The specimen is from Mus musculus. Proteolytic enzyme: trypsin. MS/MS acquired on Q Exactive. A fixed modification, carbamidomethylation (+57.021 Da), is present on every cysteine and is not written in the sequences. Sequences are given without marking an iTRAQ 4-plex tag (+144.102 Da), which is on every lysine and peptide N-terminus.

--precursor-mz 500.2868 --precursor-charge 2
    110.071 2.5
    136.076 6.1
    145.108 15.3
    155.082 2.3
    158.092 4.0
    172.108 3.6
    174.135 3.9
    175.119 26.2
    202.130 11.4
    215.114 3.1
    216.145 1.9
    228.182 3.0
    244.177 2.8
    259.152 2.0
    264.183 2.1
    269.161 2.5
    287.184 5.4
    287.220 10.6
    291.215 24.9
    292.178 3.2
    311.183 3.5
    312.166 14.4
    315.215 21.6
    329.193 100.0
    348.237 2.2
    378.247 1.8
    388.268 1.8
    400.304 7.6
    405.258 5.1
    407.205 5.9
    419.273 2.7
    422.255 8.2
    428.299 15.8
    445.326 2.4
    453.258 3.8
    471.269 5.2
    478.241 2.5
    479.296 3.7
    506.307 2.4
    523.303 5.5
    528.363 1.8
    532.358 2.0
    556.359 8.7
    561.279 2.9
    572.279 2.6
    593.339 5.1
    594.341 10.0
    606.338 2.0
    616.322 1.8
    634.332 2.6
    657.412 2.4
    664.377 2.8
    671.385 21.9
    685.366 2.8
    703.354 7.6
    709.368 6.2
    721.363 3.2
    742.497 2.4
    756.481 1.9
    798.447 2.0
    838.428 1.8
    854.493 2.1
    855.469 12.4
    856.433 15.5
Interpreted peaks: 175.119 y1 +R; 329.193 y3 +PG; 572.279 y5 +QD; 685.366 y6 +L; 798.447 y7 +L; 202.130 b1 +G; 315.215 b2 +L; 428.299 b3 +L; 556.359 b4 +Q; 671.385 b5 +D; 158.092 y1-NH3; 215.114 y2-NH3; 311.183 y3-H2O; 312.166 y3-NH3; 174.135 a1; 287.220 a2; 400.304 a3; 528.363 a4; 155.082 PG internal; 145.108 whole tag
Peptide candidates:
#1 GLLQDPGR [99%]
Elemental formula: C40[13C]3H74N13[15N]O13; Mass error: -4.0 ppm; Protein's organism: Mus musculus; Precursor neutral mass: 998.559 Da; Order not shown by the fragments: P6-G7